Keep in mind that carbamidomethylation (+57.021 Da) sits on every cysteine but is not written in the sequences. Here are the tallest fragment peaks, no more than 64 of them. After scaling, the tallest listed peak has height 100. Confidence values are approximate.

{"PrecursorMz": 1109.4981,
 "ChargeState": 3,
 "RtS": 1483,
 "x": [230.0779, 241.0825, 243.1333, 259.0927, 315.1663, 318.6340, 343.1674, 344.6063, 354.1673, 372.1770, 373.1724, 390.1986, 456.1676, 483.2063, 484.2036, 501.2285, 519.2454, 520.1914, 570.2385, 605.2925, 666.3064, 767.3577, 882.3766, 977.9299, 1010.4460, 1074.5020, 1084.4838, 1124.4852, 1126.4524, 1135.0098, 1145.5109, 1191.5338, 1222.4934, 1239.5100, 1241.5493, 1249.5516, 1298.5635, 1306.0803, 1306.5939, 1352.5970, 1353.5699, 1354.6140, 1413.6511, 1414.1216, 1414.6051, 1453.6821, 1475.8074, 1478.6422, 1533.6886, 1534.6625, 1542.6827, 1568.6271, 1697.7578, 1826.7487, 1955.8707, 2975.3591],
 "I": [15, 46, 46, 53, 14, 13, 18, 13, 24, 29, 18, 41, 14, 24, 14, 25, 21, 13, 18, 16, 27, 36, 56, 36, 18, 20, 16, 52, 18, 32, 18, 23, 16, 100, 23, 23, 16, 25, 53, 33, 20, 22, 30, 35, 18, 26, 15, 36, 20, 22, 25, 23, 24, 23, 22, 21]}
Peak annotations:
- y3, 390.1986
- y4, 519.2454
- y5, 666.3064
- y6, 767.3577
- y7, 882.3766
- y8, 1010.4460
- y9, 1124.4852
- y10, 1239.5100
- y11, 1352.5970
- y15, 1826.7487
- y16^2, 977.9299
- y18^2, 1084.4838
- y19^2, 1135.0098
- y20^2, 1191.5338
- y22^2, 1306.0803
- y24^2, 1413.6511
- y26^2, 1542.6827
- b2, 243.1333
- b3, 372.1770
- b4, 501.2285
- y3-17, 373.1724
- y10-17, 1222.4934
- y26-18^2, 1533.6886
- b3-18, 354.1673
- b4-18, 483.2063
- b5-18, 570.2385
- b12-18, 1354.6140
- int. ND, 230.0779
- int. EE-18, 241.0825
- int. EE, 259.0927
- int. TNV, 315.1663
Putative IDs:
1. EIEESQNDITNVKEEDTIDNQDTFENEK (confidence 0.99)
Modified residues: none
Molecular formula: C136H212N36O61
Share of listed intensity explained: 64%
Measured neutral mass: 3325.472 Da
Residues whose order the peaks leave open: E1-I2, S5-Q6, N7-D8, N11-V12, E14-T17, N26-K28

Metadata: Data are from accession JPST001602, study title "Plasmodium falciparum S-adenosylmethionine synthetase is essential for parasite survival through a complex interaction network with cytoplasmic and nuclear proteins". Experimental condition: organism: Plasmodium falciparum; strain: NF54; extract: streptavidin pull-down of biotinylated proteins; method: nanoLC-MS/MS Orbitrap Exploris 480 DDA positive mode. The digesting enzyme was trypsin. Fragmentation type: HCD.